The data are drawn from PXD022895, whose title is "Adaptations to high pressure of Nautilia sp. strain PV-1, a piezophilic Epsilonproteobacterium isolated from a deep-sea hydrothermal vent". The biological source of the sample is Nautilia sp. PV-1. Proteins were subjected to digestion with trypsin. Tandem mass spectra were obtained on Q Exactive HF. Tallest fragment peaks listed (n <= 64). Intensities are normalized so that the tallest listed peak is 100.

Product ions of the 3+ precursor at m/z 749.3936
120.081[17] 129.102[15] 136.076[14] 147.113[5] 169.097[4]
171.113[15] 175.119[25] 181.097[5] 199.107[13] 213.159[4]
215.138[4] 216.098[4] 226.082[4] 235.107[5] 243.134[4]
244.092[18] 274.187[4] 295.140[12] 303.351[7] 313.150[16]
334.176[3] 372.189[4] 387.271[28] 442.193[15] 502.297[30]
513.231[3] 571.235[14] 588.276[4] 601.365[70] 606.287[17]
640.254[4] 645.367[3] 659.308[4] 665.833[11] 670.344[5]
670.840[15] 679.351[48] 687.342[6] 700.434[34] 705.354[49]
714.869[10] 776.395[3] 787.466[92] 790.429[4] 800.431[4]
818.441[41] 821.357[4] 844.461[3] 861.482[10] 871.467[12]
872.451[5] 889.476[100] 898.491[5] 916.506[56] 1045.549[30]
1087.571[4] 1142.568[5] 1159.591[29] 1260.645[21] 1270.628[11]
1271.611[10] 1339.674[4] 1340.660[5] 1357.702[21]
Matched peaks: y1 = 175.119; y2 = 274.187; y3 = 387.271; y4 = 502.297; y5 = 601.365; y6 = 700.434; y7 = 787.466; y8 = 916.506; y9 = 1045.549; y10 = 1159.591; y11 = 1260.645; y12 = 1357.702; y12²⁺ = 679.351; y13²⁺ = 714.869; b3 = 372.189; b5 = 606.287; b6 = 705.354; b7 = 818.441; b8 = 889.476; b10 = 1087.571; b12²⁺ = 665.833; y8-H2O = 898.491; y10-NH3 = 1142.568; y12-H2O = 1339.674; y12-NH3 = 1340.660; y12-H2O²⁺ = 670.344; y12-NH3²⁺ = 670.840; b4-NH3 = 442.193; b5-H2O = 588.276; b6-H2O = 687.342; b7-H2O = 800.431; b8-H2O = 871.467; b8-NH3 = 872.451; a8 = 861.482; int AP = 169.097; int PT-CO = 171.113; int PT-H2O = 181.097; int PT = 199.107; int VL = 213.159; int QS = 216.098; int SF = 235.107; int DQ = 244.092; int PTN-H2O = 295.140; int PTN = 313.150; int SFV = 334.176; int PTNEE = 571.235; Imm-F = 120.081
Peptide call: KDQSFVLAPTNEESVVDLVR - 0.99
Molecular formula: C98H160N26O34
Theoretical neutral mass: 2245.1590 Da
Error: -0.0 ppm
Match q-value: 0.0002